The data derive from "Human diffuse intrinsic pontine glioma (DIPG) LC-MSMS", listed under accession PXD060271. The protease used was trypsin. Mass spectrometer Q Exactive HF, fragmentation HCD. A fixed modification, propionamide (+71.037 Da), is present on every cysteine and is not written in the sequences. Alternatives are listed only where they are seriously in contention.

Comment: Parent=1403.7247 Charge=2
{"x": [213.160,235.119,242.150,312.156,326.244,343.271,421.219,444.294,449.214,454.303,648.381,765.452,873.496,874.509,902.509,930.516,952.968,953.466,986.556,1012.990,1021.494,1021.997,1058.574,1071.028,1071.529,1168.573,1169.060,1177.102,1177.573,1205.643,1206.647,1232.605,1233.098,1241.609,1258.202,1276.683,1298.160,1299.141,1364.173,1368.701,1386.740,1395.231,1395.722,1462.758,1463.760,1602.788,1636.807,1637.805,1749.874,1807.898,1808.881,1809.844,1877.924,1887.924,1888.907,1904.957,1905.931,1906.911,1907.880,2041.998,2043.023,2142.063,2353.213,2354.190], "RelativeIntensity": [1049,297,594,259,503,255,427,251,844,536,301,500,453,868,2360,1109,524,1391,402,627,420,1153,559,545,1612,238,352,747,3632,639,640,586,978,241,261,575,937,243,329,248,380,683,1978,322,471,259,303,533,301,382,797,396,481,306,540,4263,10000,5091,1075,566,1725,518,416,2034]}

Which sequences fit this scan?
VILQPDVHPGNCWAFQGPQGFAVVR
Confidence: high, 99%

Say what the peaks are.
902.509: b(8); 930.516: y(9); 213.160: b(2); 449.214: internal-PDVH; 1206.647: y(11) iso1; 1205.643: y(11); 1012.990: y(18)-NH3^2+; 1276.683: y(12); 2041.998: y(18); 1058.574: y(10); 1071.028: y(19)^2+; 454.303: b(4); 1637.805: y(14) iso1; 952.968: y(17)^2+; 326.244: b(3); 765.452: b(7); 1463.760: y(13) iso1; 873.496: y(8); 1021.494: y(18)^2+; 1462.758: y(13); 1636.807: y(14); 648.381: y(6); 312.156: internal-PDV; 444.294: y(4)

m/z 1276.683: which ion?
m/z 1276.683, ion y(12), the last 12 residues (AFQGPQGFAVVR), charge 1+.

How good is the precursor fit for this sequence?
That is an error of +6.2 ppm, since the calculated m/z is 1403.7159.

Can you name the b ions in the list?
b2, b3, b4, b7 and b8.

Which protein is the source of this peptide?
SUN domain-containing protein 2 (SUN2, Q9UH99), residues 590 to 614.